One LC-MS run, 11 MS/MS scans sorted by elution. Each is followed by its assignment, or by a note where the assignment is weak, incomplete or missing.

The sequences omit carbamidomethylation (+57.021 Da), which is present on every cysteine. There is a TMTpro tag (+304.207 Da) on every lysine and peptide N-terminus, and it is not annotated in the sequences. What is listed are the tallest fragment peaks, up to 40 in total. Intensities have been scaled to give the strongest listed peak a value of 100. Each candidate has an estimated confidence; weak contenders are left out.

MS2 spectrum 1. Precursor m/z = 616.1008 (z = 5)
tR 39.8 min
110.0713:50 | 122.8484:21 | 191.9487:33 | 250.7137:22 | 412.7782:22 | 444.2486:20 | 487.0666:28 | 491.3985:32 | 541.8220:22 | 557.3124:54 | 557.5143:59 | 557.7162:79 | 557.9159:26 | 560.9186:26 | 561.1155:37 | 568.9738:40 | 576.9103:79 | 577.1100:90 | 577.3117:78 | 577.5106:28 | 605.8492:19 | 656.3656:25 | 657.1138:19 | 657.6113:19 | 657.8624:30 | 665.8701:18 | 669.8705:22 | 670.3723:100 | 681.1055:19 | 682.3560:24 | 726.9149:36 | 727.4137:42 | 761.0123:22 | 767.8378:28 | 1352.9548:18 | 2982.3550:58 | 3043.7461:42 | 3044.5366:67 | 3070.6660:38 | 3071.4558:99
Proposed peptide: SKEEQELHDIHS(ph)T(ph)RS(ph)K [45%]
Fragment ions:
412.7782 b2++
541.8220 b4++
605.8492 b5++
670.3723 b6++
726.9149 b7++
568.9738 b9+++
110.0713 imm. H
727.4137 b7++ isotope

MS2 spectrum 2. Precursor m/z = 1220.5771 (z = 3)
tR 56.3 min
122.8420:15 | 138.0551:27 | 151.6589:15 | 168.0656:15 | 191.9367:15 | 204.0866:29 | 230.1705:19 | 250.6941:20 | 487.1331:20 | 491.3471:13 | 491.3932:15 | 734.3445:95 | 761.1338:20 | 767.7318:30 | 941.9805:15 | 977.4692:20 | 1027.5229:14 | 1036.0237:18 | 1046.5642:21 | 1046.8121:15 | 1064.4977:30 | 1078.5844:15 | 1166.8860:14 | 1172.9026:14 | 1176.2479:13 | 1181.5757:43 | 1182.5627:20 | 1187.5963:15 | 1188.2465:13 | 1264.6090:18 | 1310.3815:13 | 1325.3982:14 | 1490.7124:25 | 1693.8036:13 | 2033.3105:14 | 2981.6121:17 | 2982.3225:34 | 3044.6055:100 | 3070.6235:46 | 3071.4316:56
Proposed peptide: EDKS(ph)PSEESTTTTSPESISGSVPSSGSSGR with an M+1 precursor [30%]; else EDKSPSEESTTTTS(ph)PESISGSVPSSGSSGR with an M+1 precursor [10%]; else EDKSPS(ph)EESTTTTSPESISGSVPSSGSSGR with an M+1 precursor [5%]; else EDKSPSEES(ph)TTTTSPESISGSVPSSGSSGR with an M+1 precursor [5%]
These differ only in where the modification sits.
Fragment ions (first sequence):
734.3445 y8
977.4692 y11
1064.4977 y12
1264.6090 y14
1490.7124 y16
941.9805 b12-H3PO4++
1036.0237 b14-H3PO4++
1693.8036 b29-H3PO4++
1187.5963 p-H3PO4+++

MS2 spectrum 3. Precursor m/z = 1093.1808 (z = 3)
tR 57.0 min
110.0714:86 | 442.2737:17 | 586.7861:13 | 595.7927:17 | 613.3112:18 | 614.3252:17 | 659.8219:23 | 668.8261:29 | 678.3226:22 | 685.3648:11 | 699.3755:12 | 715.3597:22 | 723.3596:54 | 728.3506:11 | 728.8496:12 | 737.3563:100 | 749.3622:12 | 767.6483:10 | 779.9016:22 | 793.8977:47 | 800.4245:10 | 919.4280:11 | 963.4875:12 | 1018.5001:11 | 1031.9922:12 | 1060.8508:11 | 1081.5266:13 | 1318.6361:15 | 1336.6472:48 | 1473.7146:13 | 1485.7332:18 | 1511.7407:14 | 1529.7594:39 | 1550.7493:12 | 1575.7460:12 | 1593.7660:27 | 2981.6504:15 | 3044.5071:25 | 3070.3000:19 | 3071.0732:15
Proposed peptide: HQETYGSTQHLPYSEVVTS(ph)APGTM(ox)TR [70%]; else HQETYGSTQHLPYSEVVT(ph)SAPGTM(ox)TR [20%]
These differ only in where the modification sits.
Fragment ions (first sequence):
678.3226 y6
749.3622 y7
442.2737 b1
699.3755 b3
800.4245 b4
963.4875 b5
1336.6472 b9
668.8261 b9++
1473.7146 b10
737.3563 b10++
793.8977 b11++
1031.9922 b15++
1081.5266 b16++
614.3252 y6-CH4SO
685.3648 y7-CH4SO
919.4280 y9-H3PO4
1018.5001 y10-H3PO4
1593.7660 y15-H3PO4
595.7927 b8-H2O++
1318.6361 b9-H2O
659.8219 b9-H2O++
728.3506 b10-H2O++
728.8496 b10-NH3++
110.0714 imm. H

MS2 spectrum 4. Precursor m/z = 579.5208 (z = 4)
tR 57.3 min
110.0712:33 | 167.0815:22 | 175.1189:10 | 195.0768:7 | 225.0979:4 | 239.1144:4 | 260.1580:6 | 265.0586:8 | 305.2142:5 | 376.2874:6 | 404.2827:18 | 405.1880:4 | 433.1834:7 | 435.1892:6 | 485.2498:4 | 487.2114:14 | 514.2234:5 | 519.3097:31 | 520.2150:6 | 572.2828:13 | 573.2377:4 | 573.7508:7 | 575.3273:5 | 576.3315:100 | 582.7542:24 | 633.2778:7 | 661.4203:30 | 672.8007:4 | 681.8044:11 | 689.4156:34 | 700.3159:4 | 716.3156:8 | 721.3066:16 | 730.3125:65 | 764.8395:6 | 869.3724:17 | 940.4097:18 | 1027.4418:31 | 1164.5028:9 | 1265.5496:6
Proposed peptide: VN(deam)GLPS(ph)PTHSAHCSFYR [90%]
Fragment ions:
175.1189 y1
485.2498 y3
572.2828 y4
869.3724 y6
435.1892 y6++
940.4097 y7
1027.4418 y8
514.2234 y8++
1164.5028 y9
582.7542 y9++
1265.5496 y10
633.2778 y10++
681.8044 y11++
404.2827 b1
519.3097 b2
576.3315 b3
689.4156 b4
573.7508 y9-H2O++
672.8007 y11-H2O++
716.3156 y12-H3PO4++
764.8395 y13-H3PO4++
376.2874 a1
661.4203 a4
225.0979 int. HS
239.1144 int. TH
265.0586 int. PS(ph)
110.0712 imm. H
305.2142 tag ion

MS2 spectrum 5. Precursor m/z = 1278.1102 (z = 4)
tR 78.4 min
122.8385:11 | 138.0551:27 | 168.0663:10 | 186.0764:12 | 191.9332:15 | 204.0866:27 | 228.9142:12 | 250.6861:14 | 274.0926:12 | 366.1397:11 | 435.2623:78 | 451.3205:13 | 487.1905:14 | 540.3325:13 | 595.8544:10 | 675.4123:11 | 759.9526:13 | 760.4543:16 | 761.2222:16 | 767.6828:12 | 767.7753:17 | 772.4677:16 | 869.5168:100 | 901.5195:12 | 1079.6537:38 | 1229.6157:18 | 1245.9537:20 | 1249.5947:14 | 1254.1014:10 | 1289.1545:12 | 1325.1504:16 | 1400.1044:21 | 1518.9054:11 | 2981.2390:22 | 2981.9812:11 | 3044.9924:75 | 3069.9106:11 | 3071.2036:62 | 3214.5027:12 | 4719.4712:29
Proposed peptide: no confident match

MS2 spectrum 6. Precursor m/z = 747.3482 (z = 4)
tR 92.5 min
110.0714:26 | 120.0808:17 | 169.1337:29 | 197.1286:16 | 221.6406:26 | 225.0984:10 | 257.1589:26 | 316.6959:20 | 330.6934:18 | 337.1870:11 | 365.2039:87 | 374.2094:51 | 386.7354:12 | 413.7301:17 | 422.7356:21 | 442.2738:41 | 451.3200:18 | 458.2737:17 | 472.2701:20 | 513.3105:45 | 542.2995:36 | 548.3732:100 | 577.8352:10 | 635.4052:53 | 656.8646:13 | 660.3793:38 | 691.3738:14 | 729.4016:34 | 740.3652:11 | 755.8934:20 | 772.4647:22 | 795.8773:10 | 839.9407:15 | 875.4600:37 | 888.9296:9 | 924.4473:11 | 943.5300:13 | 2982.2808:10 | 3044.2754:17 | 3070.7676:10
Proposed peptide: HAFSPVAS(ph)VES(ph)ASGET(ph)LHSPK [50%]; else HAFSPVAS(ph)VES(ph)AS(ph)GETLHSPK [40%]; else HAFSPVAS(ph)VESAS(ph)GET(ph)LHSPK [10%]
These differ only in where the modification sits.
Fragment ions (first sequence):
451.3200 y1
548.3732 y2
635.4052 y3
772.4647 y4
386.7354 y4++
442.2738 b1
221.6406 b1++
513.3105 b2
257.1589 b2++
660.3793 b3
330.6934 b3++
374.2094 b4++
422.7356 b5++
943.5300 b6
472.2701 b6++
656.8646 y10-H3PO4++
740.3652 y11-H3PO4++
729.4016 b4-H2O
365.2039 b4-H2O++
413.7301 b5-H2O++
542.2995 b8-H3PO4++
169.1337 int. PV-CO
197.1286 int. PV
225.0984 int. HS
110.0714 imm. H
120.0808 imm. F

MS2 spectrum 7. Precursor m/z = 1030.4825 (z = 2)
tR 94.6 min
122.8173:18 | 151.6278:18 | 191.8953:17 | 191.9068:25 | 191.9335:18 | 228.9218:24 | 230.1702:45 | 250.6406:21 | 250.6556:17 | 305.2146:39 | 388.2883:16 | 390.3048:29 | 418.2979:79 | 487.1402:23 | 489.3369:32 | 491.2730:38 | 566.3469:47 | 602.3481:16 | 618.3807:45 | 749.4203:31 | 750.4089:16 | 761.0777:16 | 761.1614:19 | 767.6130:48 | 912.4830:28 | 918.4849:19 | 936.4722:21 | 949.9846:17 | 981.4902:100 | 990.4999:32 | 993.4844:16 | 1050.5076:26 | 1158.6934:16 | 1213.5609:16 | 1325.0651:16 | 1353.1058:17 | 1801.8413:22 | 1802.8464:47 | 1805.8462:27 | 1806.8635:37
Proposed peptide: LAEMYGGGES(ph)DKD [99%]
Fragment ions:
566.3469 y2
418.2979 b1
489.3369 b2
618.3807 b3
749.4203 b4
912.4830 b5
993.4844 y7-H3PO4
1050.5076 y8-H3PO4
1213.5609 y9-H3PO4
390.3048 a1
981.4902 p-H3PO4++
305.2146 tag ion

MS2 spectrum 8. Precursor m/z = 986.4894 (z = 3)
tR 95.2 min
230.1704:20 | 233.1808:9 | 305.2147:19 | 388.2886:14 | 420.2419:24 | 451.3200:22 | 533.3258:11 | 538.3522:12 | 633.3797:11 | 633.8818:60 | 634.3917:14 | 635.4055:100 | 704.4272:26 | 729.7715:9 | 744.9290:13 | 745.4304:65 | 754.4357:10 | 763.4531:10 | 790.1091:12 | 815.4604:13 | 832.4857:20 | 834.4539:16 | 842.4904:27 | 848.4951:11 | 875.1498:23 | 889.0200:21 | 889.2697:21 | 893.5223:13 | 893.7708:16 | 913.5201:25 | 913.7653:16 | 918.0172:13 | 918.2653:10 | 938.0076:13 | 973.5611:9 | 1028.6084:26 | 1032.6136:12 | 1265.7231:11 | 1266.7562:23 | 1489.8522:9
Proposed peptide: M(ox)GSKS(ph)PGNTS(ph)QPPAFFSK with an M+1 precursor [25%]; else M(ox)GSKS(ph)PGNT(ph)SQPPAFFSK with an M+1 precursor [15%]; else M(ox)GSKSPGNT(ph)S(ph)QPPAFFSK with an M+1 precursor [5%]; else M(ox)GS(ph)KS(ph)PGNTSQPPAFFSK with an M+1 precursor [5%]
These differ only in where the modification sits.
Fragment ions (first sequence):
451.3200 y1
538.3522 y2
832.4857 y4
1028.6084 b4
815.4604 y4-NH3
305.2147 tag ion

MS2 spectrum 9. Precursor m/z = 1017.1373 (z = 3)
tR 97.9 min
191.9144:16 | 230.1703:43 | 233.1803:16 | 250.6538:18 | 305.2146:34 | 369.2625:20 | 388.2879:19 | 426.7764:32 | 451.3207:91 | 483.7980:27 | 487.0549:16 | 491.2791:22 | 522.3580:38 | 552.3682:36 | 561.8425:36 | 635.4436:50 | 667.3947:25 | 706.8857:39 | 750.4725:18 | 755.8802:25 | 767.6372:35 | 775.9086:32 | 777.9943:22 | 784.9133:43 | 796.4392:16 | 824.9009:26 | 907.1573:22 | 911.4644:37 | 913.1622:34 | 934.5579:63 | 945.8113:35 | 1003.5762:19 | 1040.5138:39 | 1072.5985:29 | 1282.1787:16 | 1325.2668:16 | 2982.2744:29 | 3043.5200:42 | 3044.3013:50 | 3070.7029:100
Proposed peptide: KDSFS(ph)QESS(ph)PSS(ph)PSDLAK [25%]; else KDSFS(ph)QESSPS(ph)S(ph)PSDLAK [20%]; else KDS(ph)FSQESS(ph)PSS(ph)PSDLAK [20%]; else KDS(ph)FSQESSPS(ph)S(ph)PSDLAK [15%]
These differ only in where the modification sits.
Fragment ions (first sequence):
451.3207 y1
522.3580 y2
635.4436 y3
750.4725 y4
934.5579 y6
369.2625 b1++
426.7764 b2++
755.8802 b7++
1003.5762 y7-H3PO4
706.8857 b7-H3PO4++
305.2146 tag ion

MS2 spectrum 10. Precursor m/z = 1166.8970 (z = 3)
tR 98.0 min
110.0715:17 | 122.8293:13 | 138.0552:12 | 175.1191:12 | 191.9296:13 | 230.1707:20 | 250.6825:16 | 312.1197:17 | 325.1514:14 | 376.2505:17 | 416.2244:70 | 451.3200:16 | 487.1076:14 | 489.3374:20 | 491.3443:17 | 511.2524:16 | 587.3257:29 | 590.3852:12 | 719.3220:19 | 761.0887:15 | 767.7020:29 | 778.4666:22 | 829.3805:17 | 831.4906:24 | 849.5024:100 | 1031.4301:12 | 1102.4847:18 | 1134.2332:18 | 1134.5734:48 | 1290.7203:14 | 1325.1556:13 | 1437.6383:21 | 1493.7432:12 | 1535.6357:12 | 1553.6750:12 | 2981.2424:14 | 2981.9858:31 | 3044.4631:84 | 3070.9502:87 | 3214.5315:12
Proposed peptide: ALTTSAPSSAVSVVSSVDPTHASDTGGES(ph)PGSR [85%]; else ALTTSAPSSAVSVVSSVDPTHASDT(ph)GGESPGSR [5%]
These differ only in where the modification sits.
Fragment ions (first sequence):
175.1191 y1
416.2244 y4
1535.6357 y15
376.2505 b1
489.3374 b2
590.3852 b3
778.4666 b5
849.5024 b6
1290.7203 b11
829.3805 y9-H3PO4
1031.4301 y11-H3PO4
1102.4847 y12-H3PO4
1437.6383 y15-H3PO4
719.3220 y15-H3PO4++
831.4906 b6-H2O
1134.2332 p-H3PO4+++
110.0715 imm. H
1134.5734 p-H3PO4+++ isotope

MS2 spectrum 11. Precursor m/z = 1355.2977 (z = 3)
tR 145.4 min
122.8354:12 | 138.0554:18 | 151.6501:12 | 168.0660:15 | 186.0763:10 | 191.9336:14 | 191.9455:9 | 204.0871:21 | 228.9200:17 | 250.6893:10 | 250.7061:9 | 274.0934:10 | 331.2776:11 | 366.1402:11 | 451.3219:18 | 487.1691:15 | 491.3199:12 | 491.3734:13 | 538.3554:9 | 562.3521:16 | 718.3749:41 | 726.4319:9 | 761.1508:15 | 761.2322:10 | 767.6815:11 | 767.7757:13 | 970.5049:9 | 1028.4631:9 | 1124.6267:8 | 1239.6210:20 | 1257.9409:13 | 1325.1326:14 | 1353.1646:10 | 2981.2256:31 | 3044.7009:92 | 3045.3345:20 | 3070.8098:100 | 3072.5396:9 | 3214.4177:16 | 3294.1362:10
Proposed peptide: YSYPPLVDDDFQTPLCENGPIAS(ph)EDETSSK with an M+1 precursor [30%]; else YSYPPLVDDDFQTPLCEN(deam)GPIAS(ph)EDETSSK [25%]
The extra dalton could be deamidation or an isotope peak.
Fragment ions (first sequence):
451.3219 y1
538.3554 y2
726.4319 y4
970.5049 y6
718.3749 b3
1124.6267 b7
1239.6210 y9-H3PO4

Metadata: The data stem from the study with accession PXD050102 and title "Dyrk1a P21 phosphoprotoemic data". The sample derives from Mus musculus. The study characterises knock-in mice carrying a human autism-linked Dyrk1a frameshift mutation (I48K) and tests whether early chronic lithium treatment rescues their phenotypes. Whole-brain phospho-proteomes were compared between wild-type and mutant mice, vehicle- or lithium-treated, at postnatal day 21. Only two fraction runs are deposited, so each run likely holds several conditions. Experimental condition: material: whole brain; time: postnatal day 21; extract: phosphopeptide immunoaffinity enrichment. Digest: trypsin. Spectra were acquired by HCD fragmentation; the instrument was Orbitrap Fusion.